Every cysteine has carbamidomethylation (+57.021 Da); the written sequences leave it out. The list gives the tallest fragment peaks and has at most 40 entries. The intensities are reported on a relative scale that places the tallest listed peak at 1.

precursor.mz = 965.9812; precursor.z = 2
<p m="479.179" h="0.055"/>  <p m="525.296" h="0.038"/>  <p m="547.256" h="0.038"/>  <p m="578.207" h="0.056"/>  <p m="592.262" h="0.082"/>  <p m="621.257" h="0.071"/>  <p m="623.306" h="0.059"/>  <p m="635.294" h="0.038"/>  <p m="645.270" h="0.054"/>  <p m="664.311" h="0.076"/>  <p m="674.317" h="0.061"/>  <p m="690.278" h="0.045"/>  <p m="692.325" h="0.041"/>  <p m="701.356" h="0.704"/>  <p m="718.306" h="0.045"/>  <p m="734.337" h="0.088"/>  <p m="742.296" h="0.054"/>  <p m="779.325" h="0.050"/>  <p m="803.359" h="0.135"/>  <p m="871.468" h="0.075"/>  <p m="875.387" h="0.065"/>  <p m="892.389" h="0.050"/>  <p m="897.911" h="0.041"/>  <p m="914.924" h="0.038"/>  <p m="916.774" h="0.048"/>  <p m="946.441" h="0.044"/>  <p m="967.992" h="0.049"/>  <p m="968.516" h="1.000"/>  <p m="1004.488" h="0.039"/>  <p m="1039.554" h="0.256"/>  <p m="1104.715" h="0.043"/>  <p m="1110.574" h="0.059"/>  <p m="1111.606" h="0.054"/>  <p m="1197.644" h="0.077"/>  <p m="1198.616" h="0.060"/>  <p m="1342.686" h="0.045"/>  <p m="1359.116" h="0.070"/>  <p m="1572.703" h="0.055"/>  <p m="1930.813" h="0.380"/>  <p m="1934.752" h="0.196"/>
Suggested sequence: IADYEAASAAPGIPAEQTR 0.90
Modifications: none | Mass error: +2.4 ppm | Bond coverage: 7 of 18 | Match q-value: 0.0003 | Protein: Mitochondrial import inner membrane translocase subunit Tim10 B (Timm10b, Q9WV96) | Residues: 76-94
Matched peaks: y6 = 701.356, y8 = 871.468, y9 = 968.516, y10 = 1039.554, y11 = 1110.574, b5 = 592.262, b7 = 734.337, b8-H2O = 803.359, internal ADYE = 479.179

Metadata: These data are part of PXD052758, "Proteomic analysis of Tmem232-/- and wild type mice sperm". Organism(s): Mus musculus. Recorded for this sample: material: sperm from caudal epididymis; time: 8 weeks old; multiplexed genotypes: Tmem232 knockout and wild type. The enzyme used for digestion was trypsin. Instrument for these spectra: timsTOF Pro. Fragment m/z values are singly charged equivalents where a charge could be assigned, and as recorded otherwise.